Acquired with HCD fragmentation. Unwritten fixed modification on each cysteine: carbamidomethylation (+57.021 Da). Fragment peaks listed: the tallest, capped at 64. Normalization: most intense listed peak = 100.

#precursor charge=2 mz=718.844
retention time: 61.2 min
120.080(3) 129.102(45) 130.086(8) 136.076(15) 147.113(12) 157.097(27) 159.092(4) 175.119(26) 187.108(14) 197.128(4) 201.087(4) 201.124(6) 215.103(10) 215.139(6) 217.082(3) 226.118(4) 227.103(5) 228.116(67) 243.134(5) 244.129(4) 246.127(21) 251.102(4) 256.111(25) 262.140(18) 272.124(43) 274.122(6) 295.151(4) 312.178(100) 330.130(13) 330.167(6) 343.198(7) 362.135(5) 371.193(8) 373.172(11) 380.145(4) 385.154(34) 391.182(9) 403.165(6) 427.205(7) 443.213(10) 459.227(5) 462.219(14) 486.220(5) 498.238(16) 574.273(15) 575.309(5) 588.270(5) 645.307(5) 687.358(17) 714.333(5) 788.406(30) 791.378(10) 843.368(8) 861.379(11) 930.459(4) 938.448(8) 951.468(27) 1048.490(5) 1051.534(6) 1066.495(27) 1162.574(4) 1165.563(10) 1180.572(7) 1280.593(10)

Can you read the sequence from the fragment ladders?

From precursor m/z 718.844 and charge 2+, the neutral mass comes to 1435.673 Da.

Beginning at water plus a proton (19.018), read the y ions from the C-terminus:
y1 175.119: +156.101 = R
y2 312.178: +137.059 = H
y3 427.205: +115.027 = D
y4 574.273: +147.068 = F
y5 687.358: +113.085 = L/I
y6 788.406: +101.048 = T
y7 951.468: +163.062 = Y
y8 1066.495: +115.027 = D
y9 1165.563: +99.068 = V
y10 1280.593: +115.030 = D
Last y ion to whole peptide (MH+): 156.09 = maybe R, or G + V; order not shown

b ions read from the N-terminal end; the starting point is a proton (1.007):
b? 157.097: +156.090 = maybe R, or G + V; order not shown
b? 272.124: +115.027 = D
b? 371.193: +99.069 = V
b? 486.220: +115.027 = D

These steps get as far as [156.090 Da]DVDYTLFDHR, leaving the gaps open. Any L could be I.

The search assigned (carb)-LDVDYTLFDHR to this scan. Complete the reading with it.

156.090 Da is (carb)-L, whose residues add up to 156.090.
Whole peptide: calculated 1435.673 Da, measured 1435.673.

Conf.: 99%
Identified fragments: y2 at 312.178, a1 at 129.102, b2 at 272.124, y6 at 788.406, y8 at 1066.495, y7 at 951.468, b1 at 157.097, y1 at 175.119, y5 at 687.358, immonium Y at 136.076, y4 at 574.273, int(DV-CO) at 187.108, int(DVD) at 330.130, int(DV) at 215.103, y10 at 1280.593, y9 at 1165.563, b3 at 371.193, a3 at 343.198, y3 at 427.205, int(TL) at 215.139, int(DYT-H2O) at 362.135, y8-H2O at 1048.490, b4 at 486.220, y2-NH3 at 295.151, int(DYT) at 380.145, int(TL-H2O) at 197.128, a2 at 244.129, immonium F at 120.080